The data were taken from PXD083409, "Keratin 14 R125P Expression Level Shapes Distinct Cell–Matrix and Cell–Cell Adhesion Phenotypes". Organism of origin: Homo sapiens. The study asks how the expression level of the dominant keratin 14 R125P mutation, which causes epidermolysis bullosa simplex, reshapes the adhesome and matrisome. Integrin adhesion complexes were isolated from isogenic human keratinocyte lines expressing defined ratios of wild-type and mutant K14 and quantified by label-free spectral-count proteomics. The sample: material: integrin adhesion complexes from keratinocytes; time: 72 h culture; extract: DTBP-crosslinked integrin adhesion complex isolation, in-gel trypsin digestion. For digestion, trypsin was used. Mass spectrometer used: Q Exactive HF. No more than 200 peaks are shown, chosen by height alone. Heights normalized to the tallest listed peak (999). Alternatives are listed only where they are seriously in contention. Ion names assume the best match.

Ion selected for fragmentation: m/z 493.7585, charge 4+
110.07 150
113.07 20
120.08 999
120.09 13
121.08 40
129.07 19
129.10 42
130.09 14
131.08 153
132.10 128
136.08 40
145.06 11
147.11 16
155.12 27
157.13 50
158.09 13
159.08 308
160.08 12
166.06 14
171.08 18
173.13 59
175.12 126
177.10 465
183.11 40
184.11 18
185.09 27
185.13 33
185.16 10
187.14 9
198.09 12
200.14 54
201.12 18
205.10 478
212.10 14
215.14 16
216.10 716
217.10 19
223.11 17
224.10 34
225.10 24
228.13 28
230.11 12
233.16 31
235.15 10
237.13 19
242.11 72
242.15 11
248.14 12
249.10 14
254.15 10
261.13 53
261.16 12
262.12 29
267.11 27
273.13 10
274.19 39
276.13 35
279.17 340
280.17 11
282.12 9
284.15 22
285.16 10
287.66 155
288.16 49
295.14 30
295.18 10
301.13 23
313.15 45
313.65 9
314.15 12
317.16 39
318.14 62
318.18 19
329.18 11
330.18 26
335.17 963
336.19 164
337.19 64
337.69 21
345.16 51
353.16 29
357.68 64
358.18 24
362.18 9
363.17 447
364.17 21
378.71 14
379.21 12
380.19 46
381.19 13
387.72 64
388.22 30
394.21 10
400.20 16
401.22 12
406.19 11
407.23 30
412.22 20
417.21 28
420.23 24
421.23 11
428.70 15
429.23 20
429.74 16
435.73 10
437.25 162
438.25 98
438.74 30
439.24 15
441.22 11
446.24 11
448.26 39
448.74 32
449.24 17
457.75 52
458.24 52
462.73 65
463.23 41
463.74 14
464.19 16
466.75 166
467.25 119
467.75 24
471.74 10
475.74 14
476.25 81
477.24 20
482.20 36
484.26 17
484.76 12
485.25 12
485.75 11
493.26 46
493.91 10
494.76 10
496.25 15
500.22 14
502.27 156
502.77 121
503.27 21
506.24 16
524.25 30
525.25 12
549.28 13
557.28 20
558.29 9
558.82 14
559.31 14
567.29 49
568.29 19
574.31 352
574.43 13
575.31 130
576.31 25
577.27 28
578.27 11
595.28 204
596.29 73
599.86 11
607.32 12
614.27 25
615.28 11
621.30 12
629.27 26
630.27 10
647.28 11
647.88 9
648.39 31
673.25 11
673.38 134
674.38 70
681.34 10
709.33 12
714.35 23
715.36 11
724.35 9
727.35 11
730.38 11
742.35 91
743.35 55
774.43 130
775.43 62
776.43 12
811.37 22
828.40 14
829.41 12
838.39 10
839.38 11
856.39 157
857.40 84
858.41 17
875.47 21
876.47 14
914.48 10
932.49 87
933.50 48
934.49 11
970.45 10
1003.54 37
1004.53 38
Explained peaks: H immonium 110.07 | F immonium 120.08 | F immonium 13C 121.08 | Y immonium 136.08 | y(1)-NH3+ 158.09 | y(1)+ 175.12 | SGA-H2O internal 198.09 | AGT-H2O internal 212.10 | a(2)+ 215.14 | SGA internal 216.10 | SGA internal 13C 217.10 | AGT internal 230.11 | y(2)+ 274.19 | GAF internal 276.13 | y(4)++ 287.66 | y(4)++ 13C 288.16 | HSGA internal 353.16 | b(3)-H2O+ 362.18 | SGAF internal 363.17 | y(6)-H2O++ 378.71 | y(6)-H2O++ 13C 379.21 | b(3)+ 380.19 | y(6)++ 387.72 | y(6)++ 13C 388.22 | VHY internal 400.20 | y(3)-NH3+ 420.23 | y(3)-NH3+ 13C 421.23 | b(8)++ 428.70 | y(3)+ 437.25 | AFNL internal 446.24 | y(8)-H2O++ 457.75 | y(8)-NH3++ 458.24 | y(8)++ 466.75 | y(8)++ 13C 467.25 | y(8)++ 13C2 467.75 | b(9)++ 485.25 | b(9)++ 13C 485.75 | a(5)+ 496.25 | y(9)++ 502.27 | y(9)++ 13C 502.77 | y(9)++ 13C2 503.27 | b(5)-H2O+ 506.24 | b(5)+ 524.25 | b(5)+ 13C 525.25 | y(4)-NH3+ 557.28 | y(4)-NH3+ 13C 558.29 | y(10)++ 558.82 | a(6)+ 567.29 | y(4)+ 574.31 | y(4)+ 13C 575.31 | y(4)+ 13C2 576.31 | b(6)-H2O+ 577.27 | b(6)-H2O+ 13C 578.27 | b(6)+ 595.28 | b(6)+ 13C 596.29 | y(11)-NH3++ 607.32 | y(5)+ 673.38 | y(5)+ 13C 674.38 | a(7)+ 714.35 | a(7)+ 13C 715.36 | b(7)+ 742.35 | b(7)+ 13C 743.35 | y(6)+ 774.43 | y(6)+ 13C 775.43 | y(6)+ 13C2 776.43 | a(8)+ 828.40 | a(8)+ 13C 829.41 | b(8)-H2O+ 838.39 | b(8)+ 856.39 | b(8)+ 13C 857.40 | y(7)+ 875.47 | y(7)+ 13C 876.47 | y(8)-H2O+ 914.48 | y(8)+ 932.49 | y(8)+ 13C 933.50 | y(9)+ 1003.54
Sequence: IEHSGAFNLAGTTVHYVR
Est. probability: 0.99
Other contenders: n/a
PTMs: none
Molecular formula: C88H134N26O26
Theoretical neutral mass: 1970.9963 Da
Precursor error: +4.4 ppm
Backbone bonds with an ion: 14 of 17
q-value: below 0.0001
Observed mass: 1971.005 Da
Residues whose order the peaks leave open: I1-H3, S4-G5